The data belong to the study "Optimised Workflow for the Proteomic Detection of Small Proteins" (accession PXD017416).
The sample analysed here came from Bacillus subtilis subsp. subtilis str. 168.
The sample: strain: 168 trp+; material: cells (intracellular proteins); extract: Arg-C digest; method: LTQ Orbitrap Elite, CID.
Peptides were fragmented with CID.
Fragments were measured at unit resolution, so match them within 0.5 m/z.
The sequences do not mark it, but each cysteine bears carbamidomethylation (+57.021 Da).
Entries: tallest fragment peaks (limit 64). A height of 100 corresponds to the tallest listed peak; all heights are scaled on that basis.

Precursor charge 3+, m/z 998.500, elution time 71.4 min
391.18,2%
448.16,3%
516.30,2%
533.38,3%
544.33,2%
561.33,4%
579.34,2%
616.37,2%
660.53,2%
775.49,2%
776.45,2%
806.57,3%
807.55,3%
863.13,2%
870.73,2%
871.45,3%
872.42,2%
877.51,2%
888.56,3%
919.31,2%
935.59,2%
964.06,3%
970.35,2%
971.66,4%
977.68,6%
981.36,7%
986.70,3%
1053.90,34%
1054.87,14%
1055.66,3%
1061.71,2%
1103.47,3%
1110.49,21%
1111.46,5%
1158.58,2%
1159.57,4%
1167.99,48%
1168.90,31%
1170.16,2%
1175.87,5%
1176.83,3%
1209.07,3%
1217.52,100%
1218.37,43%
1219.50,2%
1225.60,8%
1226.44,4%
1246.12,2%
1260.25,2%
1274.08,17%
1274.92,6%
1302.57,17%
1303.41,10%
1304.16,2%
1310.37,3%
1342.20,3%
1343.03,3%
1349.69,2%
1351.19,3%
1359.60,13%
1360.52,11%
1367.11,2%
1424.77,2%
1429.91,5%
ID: M(ox)ENGIVDLPATLAEALEEFKSNEVMVK
Estimated confidence: probable
Other possibilities: none
Calculated monoisotopic mass: 2992.4773 Da
Intensity explained: 53%
Backbone bonds with an ion: 8 of 26
What each peak is:
b4: 448.16
b5: 561.33
b7: 775.49
y7: 806.57
b8-NH3: 871.45
b8-NH3 isotope: 872.42
b8: 888.56
y19++: 1053.90
y20++: 1110.49
y21++: 1167.99
y22++: 1217.52
y23++: 1274.08
y24++: 1302.57
y25++: 1359.60